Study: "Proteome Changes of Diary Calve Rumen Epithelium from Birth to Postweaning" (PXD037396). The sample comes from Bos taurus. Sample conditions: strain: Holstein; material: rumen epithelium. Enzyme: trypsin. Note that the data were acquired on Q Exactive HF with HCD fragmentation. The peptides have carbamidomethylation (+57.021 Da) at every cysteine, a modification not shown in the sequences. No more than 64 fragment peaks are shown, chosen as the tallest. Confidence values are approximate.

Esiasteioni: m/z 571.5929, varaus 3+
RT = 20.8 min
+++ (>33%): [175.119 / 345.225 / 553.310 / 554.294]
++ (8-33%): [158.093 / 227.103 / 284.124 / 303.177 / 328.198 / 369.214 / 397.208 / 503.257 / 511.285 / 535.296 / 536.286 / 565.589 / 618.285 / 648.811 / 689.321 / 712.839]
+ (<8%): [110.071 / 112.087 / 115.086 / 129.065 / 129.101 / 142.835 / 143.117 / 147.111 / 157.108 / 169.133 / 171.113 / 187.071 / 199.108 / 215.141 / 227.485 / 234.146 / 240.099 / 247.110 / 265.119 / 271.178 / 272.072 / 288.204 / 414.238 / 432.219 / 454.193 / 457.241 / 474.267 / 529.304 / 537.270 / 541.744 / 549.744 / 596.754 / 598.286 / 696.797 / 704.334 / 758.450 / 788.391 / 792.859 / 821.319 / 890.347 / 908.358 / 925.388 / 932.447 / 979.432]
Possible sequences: unknown